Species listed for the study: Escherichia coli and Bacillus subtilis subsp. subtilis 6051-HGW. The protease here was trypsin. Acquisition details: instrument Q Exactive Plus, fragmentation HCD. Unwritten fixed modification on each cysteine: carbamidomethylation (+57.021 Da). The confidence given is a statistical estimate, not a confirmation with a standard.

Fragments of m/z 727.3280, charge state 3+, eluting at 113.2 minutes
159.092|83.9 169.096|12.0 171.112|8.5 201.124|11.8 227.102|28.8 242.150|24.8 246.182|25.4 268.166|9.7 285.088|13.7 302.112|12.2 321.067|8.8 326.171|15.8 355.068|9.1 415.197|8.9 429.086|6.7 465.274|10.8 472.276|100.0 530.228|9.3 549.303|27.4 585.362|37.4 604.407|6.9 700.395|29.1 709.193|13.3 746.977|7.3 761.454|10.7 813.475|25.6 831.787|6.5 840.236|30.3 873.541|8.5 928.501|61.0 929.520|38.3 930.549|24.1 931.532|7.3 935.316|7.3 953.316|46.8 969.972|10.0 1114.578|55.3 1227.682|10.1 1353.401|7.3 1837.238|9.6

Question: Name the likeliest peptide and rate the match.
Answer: CCESGDMLIWDIDLPEVK, probability 99%

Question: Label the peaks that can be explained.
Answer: 246.182: y2, 472.276: y4, 585.362: y5, 700.395: y6, 813.475: y7, 928.501: y8, 1114.578: y9, 1227.682: y10, 321.067: b2, 709.193: b6, 840.236: b7, 953.316: b8, 935.316: b8-H2O, 227.102: internal PE, 302.112: internal WD, 326.171: internal DLP, 415.197: internal IWD, 530.228: internal WDID, 159.092: immonium W

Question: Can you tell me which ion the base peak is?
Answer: The peak at m/z 472.276 comes from y4, that is, the last 4 residues (PEVK), charge 1+.

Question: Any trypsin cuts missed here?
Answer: Zero.

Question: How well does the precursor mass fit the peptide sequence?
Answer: The m/z should be 727.3285 in theory, so the error is -0.6 ppm.